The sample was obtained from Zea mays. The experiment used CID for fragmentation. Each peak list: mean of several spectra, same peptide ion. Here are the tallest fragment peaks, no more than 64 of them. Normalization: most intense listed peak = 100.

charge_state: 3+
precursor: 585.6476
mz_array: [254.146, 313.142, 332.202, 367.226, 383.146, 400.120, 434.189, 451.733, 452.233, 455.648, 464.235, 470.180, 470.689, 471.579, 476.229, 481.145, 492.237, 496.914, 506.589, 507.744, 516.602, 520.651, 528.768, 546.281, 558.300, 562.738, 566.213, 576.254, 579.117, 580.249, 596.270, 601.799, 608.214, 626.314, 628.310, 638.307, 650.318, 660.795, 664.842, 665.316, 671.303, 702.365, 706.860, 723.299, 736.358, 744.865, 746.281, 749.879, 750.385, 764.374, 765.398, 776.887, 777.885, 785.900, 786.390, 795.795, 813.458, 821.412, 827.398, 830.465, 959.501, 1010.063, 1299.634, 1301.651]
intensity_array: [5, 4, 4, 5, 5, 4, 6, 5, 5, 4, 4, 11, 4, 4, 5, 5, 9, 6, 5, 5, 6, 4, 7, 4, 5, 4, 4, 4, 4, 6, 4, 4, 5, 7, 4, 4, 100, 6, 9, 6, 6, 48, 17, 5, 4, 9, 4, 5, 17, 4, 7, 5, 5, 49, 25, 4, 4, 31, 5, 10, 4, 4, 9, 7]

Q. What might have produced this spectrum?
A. LAASLPENEKPITESR
Confidence: 99%

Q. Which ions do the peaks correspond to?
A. y4 (492.237) | y6 (702.365) | y7 (830.465) | y8 (959.501) | y10++ (601.799) | y11 (1299.634) | y11++ (650.318) | y12++ (706.860) | y13++ (750.385) | y14++ (785.900) | y15++ (821.412) | y9-NH3++ (528.768) | y14-H2O++ (776.887) | PENE internal (470.180) | y14++ M+1 (786.390)

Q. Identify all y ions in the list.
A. y4, y6, y7, y8, y10, y11, y12, y13, y14 and y15.

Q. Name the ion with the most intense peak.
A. You are looking at y11++ at m/z 650.318, which corresponds to the last 11 residues (PENEKPITESR), charge 2+.

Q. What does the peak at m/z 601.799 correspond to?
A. m/z 601.799 corresponds to y10++, i.e. the last 10 residues (ENEKPITESR), charge 2+.